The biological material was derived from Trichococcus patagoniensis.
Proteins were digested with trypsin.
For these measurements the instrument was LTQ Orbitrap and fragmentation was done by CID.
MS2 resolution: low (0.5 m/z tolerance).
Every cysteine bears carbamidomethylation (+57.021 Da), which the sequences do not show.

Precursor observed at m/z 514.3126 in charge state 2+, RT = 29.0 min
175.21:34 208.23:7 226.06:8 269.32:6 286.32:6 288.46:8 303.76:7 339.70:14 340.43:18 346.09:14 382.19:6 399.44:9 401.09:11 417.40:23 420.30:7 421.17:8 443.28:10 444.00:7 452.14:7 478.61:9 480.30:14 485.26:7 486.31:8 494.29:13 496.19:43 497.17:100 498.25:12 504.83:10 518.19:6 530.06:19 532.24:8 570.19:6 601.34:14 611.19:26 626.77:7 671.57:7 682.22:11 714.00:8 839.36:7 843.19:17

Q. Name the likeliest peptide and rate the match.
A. ALELAIAQAK
Confidence: almost certain

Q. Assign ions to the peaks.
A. 346.09: y3 | 530.06: y5 | 601.34: y6 | 843.19: y8 | 478.61: y9++ | 611.19: b6 | 682.22: b7

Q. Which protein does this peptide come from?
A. phosphoglucomutase (alpha-D-glucose-1,6-bisphosphate-dependent) (C8U37_10249, A0A2T5IQ57), residues 264 to 273.

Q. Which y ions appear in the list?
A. y3, y5, y6, y8 and y9.

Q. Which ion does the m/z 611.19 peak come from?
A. Ion: b6. m/z: 611.19. Corresponds to the first 6 residues (ALELAI), charge 1+.

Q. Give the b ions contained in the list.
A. b6 and b7.